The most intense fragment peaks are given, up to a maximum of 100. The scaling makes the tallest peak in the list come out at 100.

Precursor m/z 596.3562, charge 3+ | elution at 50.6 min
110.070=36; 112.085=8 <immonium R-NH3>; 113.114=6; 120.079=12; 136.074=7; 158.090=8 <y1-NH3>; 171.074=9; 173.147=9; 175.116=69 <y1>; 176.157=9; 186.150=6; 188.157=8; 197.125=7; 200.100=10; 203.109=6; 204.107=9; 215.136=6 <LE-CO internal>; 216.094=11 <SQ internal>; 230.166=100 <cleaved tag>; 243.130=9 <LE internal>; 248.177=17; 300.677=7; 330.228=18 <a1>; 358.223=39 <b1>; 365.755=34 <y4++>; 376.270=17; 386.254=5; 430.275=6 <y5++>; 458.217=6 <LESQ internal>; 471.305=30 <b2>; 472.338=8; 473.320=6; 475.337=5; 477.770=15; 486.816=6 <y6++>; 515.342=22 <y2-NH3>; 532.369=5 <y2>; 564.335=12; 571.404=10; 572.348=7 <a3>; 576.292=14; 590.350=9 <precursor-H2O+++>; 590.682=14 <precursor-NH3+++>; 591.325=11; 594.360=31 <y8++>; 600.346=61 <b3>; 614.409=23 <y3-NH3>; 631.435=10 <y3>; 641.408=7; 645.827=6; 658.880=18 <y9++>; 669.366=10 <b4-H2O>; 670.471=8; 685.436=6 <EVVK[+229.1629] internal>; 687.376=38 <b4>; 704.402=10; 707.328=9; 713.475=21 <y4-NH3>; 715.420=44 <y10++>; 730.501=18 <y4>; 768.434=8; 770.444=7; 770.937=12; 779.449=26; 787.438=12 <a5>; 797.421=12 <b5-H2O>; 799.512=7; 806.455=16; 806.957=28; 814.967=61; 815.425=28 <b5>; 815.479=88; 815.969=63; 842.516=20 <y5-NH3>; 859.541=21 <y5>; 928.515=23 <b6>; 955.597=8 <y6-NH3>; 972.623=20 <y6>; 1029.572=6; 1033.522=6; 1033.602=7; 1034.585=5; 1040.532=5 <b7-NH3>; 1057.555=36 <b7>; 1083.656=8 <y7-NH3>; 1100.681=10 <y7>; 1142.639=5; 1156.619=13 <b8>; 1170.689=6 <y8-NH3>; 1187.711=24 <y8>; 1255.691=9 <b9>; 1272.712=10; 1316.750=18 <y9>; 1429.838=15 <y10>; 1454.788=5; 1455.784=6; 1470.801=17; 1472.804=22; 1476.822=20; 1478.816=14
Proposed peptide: [+229.1629]-QLESQLEVVK[+229.1629]R (prob. 99%)
Molecular formula: C73[13C]8H141N19[15N]2O23 | Monoisotopic mass: 1786.0718 Da | Intensity explained: 57% | Backbone bonds with an ion: 10 of 10 | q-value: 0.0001 | Species: Mus musculus | Residues the ladder does not order: none

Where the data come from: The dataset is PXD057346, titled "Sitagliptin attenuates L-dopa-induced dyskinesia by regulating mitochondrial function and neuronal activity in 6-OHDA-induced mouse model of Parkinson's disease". Origin (species): Mus musculus. The peptides come from proteins digested with trypsin. The mass spectrometer used was Orbitrap Exploris 240, with HCD as the fragmentation method.